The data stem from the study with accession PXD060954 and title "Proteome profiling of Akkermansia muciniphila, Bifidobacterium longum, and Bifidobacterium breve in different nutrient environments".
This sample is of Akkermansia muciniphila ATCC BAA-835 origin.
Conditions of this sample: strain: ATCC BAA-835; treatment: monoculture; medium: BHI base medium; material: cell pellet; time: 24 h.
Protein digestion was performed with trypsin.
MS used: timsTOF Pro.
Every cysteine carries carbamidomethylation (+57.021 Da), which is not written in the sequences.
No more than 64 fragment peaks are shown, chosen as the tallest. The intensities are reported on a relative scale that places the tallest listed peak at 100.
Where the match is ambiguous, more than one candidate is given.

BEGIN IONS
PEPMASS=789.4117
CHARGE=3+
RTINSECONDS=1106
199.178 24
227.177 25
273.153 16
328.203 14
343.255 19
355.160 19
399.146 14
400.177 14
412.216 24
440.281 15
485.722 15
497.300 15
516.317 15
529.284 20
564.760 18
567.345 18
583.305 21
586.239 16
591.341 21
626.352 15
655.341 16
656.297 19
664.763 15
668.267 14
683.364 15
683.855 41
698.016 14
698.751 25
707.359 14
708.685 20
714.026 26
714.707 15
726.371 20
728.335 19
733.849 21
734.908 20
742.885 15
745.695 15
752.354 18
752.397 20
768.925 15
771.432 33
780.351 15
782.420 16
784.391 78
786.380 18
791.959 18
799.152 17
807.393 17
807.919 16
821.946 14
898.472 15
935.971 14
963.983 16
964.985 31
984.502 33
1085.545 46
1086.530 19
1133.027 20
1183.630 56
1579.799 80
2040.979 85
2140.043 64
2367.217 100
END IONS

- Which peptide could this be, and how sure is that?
  LLVNGEQQATGAVTSLGCAIHAR
Posterior probability: 0.99

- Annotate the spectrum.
  a2 (199.178); b2 (227.177); b4 (440.281); b5 (497.300); y5 (567.345); b6 (626.352); y14(2+) (707.359); y21(3+) (714.026); y15(2+) (742.885); y7 (784.391); y19(2+) (963.983); y9 (984.502); y10 (1085.545); y20 (2040.979); y21 (2140.043)